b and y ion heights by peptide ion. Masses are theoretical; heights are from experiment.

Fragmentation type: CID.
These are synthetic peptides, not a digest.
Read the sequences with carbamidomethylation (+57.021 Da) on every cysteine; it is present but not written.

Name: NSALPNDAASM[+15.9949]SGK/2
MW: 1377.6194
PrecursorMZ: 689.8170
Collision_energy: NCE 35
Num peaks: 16
202.082 4 b2
273.119 21 b3
386.203 18 b4
497.219 7 y10 2+
525.234 3 y5
553.761 6 y11 2+
589.280 3 y12 2+
596.271 2 y6
632.796 1 y13 2+
667.308 3 y7
712.326 1 b7
782.335 1 y8
854.400 1 b9
993.431 100 y10
1106.515 11 y11
1177.552 2 y12

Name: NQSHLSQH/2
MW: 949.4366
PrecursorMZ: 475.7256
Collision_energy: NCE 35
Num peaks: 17
156.077 12 y1
243.109 12 b2
284.135 1 y2
311.159 1 y5 2+
330.141 3 b3
354.675 2 y6 2+
371.167 13 y3
398.191 2 b7 2+
418.704 12 y7 2+
467.200 100 b4
484.251 7 y4
580.284 8 b5
621.310 11 y5
667.316 3 b6
708.342 36 y6
795.374 15 b7
836.401 2 y7

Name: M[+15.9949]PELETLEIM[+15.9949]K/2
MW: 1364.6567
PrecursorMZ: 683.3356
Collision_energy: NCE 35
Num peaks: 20
245.095 26 b2
294.148 22 y2
374.138 26 b3
407.232 33 y3
487.222 33 b4
536.275 74 y4
561.292 11 y9 2+
609.818 15 y10 2+
616.265 30 b5
649.359 37 y5
717.312 11 b6
750.407 96 y6
830.396 19 b7
879.449 100 y7
959.439 33 b8
992.533 70 y8
1072.523 15 b9
1121.576 48 y9
1218.629 19 y10
1219.558 22 b10

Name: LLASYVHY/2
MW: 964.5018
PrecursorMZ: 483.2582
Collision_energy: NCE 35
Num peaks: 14
227.175 36 b2
298.213 6 b3
319.140 2 y2
370.174 1 y6 2+
385.245 3 b4
392.721 1 b7 2+
418.208 6 y3
426.716 1 y7 2+
548.308 2 b5
581.272 5 y4
668.304 16 y5
739.341 100 y6
784.435 1 b7
852.425 3 y7

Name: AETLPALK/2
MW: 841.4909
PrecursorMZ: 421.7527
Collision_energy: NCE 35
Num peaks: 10
147.113 1 y1
201.087 40 b2
302.135 7 b3
321.713 2 y6 2+
386.234 5 y7 2+
415.219 5 b4
428.287 10 y4
541.371 10 y5
642.419 100 y6
696.393 2 b7

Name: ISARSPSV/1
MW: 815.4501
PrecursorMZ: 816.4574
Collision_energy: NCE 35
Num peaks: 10
272.160 3 b3
302.171 21 y3
389.203 11 y4
428.262 100 b4
515.294 73 b5
545.304 12 y5
612.346 11 b6
616.341 15 y6
699.378 37 b7
703.373 5 y7

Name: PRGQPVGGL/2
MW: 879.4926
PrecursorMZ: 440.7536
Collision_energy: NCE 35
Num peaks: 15
132.102 13 y1
189.123 12 y2
246.145 32 y3
254.161 13 b2
268.651 6 b5 2+
311.183 10 b3
318.185 11 b6 2+
345.213 5 y4
346.696 16 b7 2+
375.206 37 b8 2+
536.294 3 b5
627.346 4 y7
635.362 100 b6
692.384 23 b7
749.405 15 b8

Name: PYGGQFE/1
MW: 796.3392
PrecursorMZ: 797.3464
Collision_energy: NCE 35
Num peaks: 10
261.123 6 b2
295.129 17 y2
318.145 10 b3
375.166 10 b4
423.187 4 y3
480.209 5 y4
503.225 65 b5
537.230 19 y5
650.293 100 b6
700.294 14 y6

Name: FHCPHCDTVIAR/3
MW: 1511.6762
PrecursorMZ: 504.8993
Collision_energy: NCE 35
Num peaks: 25
175.119 4 y1
246.156 2 y2
285.135 36 b2
340.142 10 b5 2+
359.240 9 y3
417.711 11 y7 2+
420.157 15 b6 2+
445.165 14 b3
458.309 10 y4
477.671 22 b7 2+
486.240 100 y8 2+
528.195 7 b8 2+
534.766 24 y9 2+
542.218 1 b4
559.356 19 y5
577.729 7 b9 2+
614.782 76 y10 2+
634.271 4 b10 2+
669.790 2 b11 2+
674.383 18 y6
679.277 8 b5
683.311 13 y11 2+
834.414 16 y7
839.308 3 b6
971.473 2 y8

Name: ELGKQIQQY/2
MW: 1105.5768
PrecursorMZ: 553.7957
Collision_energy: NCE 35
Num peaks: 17
182.081 38 y1
243.134 10 b2
310.140 100 y2
335.200 3 b6 2+
399.229 12 b7 2+
404.222 12 y6 2+
428.250 5 b4
432.732 15 y7 2+
438.198 75 y3
463.259 60 b8 2+
489.274 3 y8 2+
669.393 32 b6
679.341 23 y5
797.452 60 b7
807.436 5 y6
864.457 50 y7
925.510 12 b8

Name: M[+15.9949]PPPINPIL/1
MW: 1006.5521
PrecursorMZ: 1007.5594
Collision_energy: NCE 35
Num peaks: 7
342.239 1 y3
456.282 2 y4
552.285 5 b5
666.419 16 y6
763.471 100 y7
860.524 5 y8
876.465 17 b8